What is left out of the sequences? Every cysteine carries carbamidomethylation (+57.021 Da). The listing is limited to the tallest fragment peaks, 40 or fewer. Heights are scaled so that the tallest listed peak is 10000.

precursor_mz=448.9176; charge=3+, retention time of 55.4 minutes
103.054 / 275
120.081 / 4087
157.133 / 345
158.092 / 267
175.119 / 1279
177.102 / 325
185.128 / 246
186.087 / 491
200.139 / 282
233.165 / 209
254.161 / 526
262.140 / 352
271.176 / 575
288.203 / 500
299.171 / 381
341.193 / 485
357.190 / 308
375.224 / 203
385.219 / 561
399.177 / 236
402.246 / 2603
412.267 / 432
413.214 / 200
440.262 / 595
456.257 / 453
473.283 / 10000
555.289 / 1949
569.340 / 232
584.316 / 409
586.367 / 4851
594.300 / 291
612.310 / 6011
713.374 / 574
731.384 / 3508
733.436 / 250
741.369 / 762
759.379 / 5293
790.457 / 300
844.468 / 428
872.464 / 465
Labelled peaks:
- y1 +R, 175.119
- y2 +L, 288.203
- y3 +N, 402.246
- y4 +A, 473.283
- y5 +L, 586.367
- y6 +F, 733.436
- y7 +G, 790.457
- b2 +RP, 254.161
- b3 +S, 341.193
- b4 +V, 440.262
- b5 +D, 555.289
- b6 +G, 612.310
- b7 +F, 759.379
- b8 +L, 872.464
- y1-NH3, 158.092
- y2-NH3, 271.176
- y3-NH3, 385.219
- y4-NH3, 456.257
- y5-NH3, 569.340
- b6-H2O, 594.300
- b7-H2O, 741.369
- a4, 412.267
- a6, 584.316
- a7, 731.384
- a8, 844.468
- internal-LA-CO, 157.133
- internal-LA, 185.128
- internal-AN, 186.087
- internal-LAN, 299.171
- immonium F, 120.081
Match: RPSVDGFLANLR
Conf.: very high
PTMs: none; Formula: C59H97N19O17; Theoretical neutral mass: 1343.7310 Da; Cleavages seen: 10 of 11; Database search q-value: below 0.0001; Order taken from the database: R1-P2

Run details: Organisms in this study: Sulfurospirillum multivorans and Sulfurospirillum cavolei NBRC 109482. Sample details: material: cells; extract: crude extract, short SDS gel cleanup. Digestion: trypsin. The instrument in this experiment was Orbitrap Fusion; ions were fragmented by HCD.